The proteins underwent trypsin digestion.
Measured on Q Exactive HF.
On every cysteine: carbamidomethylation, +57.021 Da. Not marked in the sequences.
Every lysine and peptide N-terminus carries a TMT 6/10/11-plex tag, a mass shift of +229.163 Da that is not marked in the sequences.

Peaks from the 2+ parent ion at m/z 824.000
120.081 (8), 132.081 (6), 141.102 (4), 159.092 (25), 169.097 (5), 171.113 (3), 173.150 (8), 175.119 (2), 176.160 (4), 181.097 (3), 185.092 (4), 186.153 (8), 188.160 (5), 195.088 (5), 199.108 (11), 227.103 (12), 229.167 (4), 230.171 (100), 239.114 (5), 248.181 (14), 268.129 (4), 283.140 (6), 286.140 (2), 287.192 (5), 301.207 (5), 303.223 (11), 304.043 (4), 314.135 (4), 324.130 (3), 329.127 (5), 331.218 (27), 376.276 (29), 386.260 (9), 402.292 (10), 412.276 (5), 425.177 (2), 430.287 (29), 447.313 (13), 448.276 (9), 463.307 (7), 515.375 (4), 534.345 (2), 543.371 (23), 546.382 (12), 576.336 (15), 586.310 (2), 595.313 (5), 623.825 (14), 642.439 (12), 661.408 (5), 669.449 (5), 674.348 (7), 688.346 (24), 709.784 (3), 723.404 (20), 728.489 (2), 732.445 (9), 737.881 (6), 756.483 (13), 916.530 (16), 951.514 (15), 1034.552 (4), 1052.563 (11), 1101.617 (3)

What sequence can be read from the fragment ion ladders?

Precursor record: m/z 824.000 | charge 2+ | neutral mass 1645.985 Da.

With water plus a proton (19.018) as the starting point, the y ladder from the C-terminus reads:
y1 376.276: +357.258 = K(+229.16)
y2 447.313: +71.037 = A
y3 546.382: +99.069 = V
y4 661.408: +115.026 = D
Remaining mass between the last y ion and MH+: 985.58 = a gap, not read here

Reading from the N-terminal end, the b series starts at a proton (1.007):
b1 331.218: +330.211 = T with the terminal +229.16
b2 430.287: +99.069 = V
b3 543.371: +113.084 = L/I
b4 642.439: +99.068 = V
b5 756.483: +114.044 = N
b? 1101.617: +345.134 = a gap, not read here
Difference between MH+ less water and the last b ion: 527.37 = a gap, not read here

The complement of y 661.408 lies 230.11 from b 756.483: possibly E + T, or M + V (order not shown)

These singly charged ions give only part of the sequence: TVLVN[230.11]DVAK. Mass does not tell L from I, so L stands for either.

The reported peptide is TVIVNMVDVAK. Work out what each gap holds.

230.11 Da is MV, whose residues add up to 230.109.
Calculated mass 1645.984 Da; observed 1645.985 Da.

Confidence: 0.99
Fragment matches: 230.171 tag ion; 286.140 DVA internal; 303.223 a1; 331.218 b1; 376.276 y1; 402.292 a2; 412.276 b2-H2O; 430.287 b2; 447.313 y2; 515.375 a3; 543.371 b3; 546.382 y3; 642.439 b4; 661.408 y4; 728.489 a5; 756.483 b5; 1101.617 b8